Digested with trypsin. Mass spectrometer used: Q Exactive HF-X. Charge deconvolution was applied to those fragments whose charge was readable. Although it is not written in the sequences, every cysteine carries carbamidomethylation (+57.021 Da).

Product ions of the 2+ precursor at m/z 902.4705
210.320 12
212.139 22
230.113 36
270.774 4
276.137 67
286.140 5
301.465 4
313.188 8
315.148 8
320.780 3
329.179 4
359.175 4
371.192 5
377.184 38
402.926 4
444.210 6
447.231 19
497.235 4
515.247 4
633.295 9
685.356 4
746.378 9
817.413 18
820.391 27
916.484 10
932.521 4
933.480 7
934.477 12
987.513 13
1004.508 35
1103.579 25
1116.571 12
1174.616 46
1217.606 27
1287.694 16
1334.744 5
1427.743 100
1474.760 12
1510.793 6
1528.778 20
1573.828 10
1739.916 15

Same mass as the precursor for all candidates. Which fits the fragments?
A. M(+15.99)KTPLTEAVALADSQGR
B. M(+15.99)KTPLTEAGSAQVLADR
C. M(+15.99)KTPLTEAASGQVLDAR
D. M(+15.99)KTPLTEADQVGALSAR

The peptide is M(+15.99)KTPLTEAVALADSQGR (A).

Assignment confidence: confident, 99%
Assigned peaks:
y14 1427.74
b2 276.14
b3 377.18
y12 1217.61
b2-CH4SO 212.14
y15 1528.78
y4 447.23
b7 817.41
b9 987.51
y11 1116.57
y9 916.48
y7 746.38
y6 633.30
b3-CH4SO 313.19
y15-H2O 1510.79
int(EAVA) 371.19
b3-H2O 359.18